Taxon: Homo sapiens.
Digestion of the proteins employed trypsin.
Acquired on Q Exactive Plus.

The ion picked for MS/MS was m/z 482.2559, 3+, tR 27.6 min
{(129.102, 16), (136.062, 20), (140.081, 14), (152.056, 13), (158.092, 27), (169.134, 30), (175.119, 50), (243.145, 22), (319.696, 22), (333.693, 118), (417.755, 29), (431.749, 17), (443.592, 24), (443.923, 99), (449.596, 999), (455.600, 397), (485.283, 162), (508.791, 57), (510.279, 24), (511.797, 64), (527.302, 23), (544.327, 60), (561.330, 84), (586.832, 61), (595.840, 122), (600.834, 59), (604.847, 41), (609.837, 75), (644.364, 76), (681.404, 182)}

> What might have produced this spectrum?
1. RS[Phospho]VGQRPVPGVGR 0.99

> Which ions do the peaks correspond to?
158.092 -> y1-NH3, 175.119 -> y1, 243.145 -> y5++, 333.693 -> b6-H3PO4++, 431.749 -> b8-H3PO4++, 449.596 -> prec-H3PO4+++, 485.283 -> y5, 508.791 -> b10-H3PO4++, 510.279 -> b5-H3PO4, 511.797 -> y10++, 561.330 -> y11++, 586.832 -> b12-H3PO4++, 595.840 -> y12-H3PO4++, 681.404 -> y7

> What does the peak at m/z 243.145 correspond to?
m/z 243.145 = y5++; the last 5 residues (PGVGR), charge 2+.